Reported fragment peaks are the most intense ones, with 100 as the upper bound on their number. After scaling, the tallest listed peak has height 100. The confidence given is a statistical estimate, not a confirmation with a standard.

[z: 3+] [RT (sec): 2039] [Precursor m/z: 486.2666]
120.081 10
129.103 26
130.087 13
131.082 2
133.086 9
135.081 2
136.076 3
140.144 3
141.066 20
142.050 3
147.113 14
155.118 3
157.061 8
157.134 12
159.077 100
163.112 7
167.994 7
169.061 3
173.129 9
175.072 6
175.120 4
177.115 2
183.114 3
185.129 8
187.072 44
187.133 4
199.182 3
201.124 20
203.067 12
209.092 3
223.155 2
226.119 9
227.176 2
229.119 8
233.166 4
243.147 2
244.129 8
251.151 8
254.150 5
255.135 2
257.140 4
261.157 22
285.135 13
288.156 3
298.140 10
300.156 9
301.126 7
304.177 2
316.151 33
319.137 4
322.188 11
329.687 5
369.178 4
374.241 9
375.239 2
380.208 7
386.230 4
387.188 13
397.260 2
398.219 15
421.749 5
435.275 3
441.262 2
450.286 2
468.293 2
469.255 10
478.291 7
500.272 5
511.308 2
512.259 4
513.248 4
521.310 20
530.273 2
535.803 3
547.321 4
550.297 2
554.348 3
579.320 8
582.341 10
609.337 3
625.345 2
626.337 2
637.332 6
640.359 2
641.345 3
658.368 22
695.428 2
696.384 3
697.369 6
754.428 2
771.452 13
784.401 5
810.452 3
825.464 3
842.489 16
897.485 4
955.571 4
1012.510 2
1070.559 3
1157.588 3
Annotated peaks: 120.081 immonium F, 129.103 y1-H2O, 130.087 y1-NH3, 131.082 y2++, 147.113 y1, 157.134 internal AL-CO, 159.077 a2, 169.061 b2-H2O, 173.129 internal LS-CO, 175.072 internal SD-CO, 183.114 internal LS-H2O, 185.129 internal AL, 187.072 b2, 201.124 internal LS, 203.067 internal SD, 223.155 internal LH-CO, 229.119 internal DL, 243.147 y2-H2O, 244.129 y2-NH3, 251.151 internal LH, 257.140 internal HF-CO, 261.157 y2, 285.135 internal HF, 298.140 internal LSD-H2O, 300.156 b3, 316.151 internal LSD, 322.188 internal ALH, 329.687 y5++, 369.178 b4-H2O, 374.241 y3, 386.230 y6++, 387.188 b4, 398.219 internal LHF, 421.749 y7++, 435.275 internal LALH, 469.255 internal ALHF, 478.291 y8++, 512.259 internal HFLN, 521.310 y4, 535.803 y9++, 579.320 y10++, 641.345 y5-NH3, 658.368 y5, 754.428 y6-NH3, 771.452 y6, 825.464 y7-NH3, 842.489 y7, 955.571 y8
Assignment: DALSDLALHFLNK
Conf.: confident
Modified residues: none
Molecular formula: C66H105N17O20
Calculated monoisotopic mass: 1455.7722 Da
Bonds covered: 11 of 12
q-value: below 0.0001

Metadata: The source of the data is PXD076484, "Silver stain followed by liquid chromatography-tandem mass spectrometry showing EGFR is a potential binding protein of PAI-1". The biological source of the sample is Homo sapiens. Sample details: strain: Panc-1; material: pancreatic ductal adenocarcinoma cells; treatment: pull-down with bait Flag-PAI-1; extract: anti-Flag immunoprecipitate. Digestion protease: trypsin. These are HCD spectra acquired on Q Exactive Plus.